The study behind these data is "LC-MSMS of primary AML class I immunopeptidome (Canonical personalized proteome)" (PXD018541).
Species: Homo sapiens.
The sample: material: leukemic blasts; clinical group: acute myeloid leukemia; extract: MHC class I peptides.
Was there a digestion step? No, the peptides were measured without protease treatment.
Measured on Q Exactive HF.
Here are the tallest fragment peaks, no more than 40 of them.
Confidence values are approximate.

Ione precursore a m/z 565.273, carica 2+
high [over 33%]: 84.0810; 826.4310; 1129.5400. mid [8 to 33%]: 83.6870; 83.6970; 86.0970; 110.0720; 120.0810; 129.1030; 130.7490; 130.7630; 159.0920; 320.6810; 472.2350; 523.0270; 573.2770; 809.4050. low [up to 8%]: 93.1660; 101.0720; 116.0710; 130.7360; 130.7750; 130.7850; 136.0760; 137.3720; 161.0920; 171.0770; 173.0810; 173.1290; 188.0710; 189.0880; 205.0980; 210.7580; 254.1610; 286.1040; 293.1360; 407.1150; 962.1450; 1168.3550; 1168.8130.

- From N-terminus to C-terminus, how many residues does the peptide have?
  Length: 9 residues.

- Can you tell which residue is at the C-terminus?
  That is tryptophan (W).

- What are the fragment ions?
  - y1 +W, 205.10
- y4 +PRD, 573.28
- y6 +PR, 826.43
- b2 +ST, 189.09
- y6-17, 809.41
- b2-18, 171.08
- b3-18, 286.10
- a2, 161.09
- p, 1129.54
- W immonium, 159.09

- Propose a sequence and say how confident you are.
  1. STDPRPRDW: 99%

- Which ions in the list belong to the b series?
  b2.

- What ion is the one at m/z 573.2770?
  m/z 573.2770 represents y4, namely the last 4 residues (PRDW), charge 1+.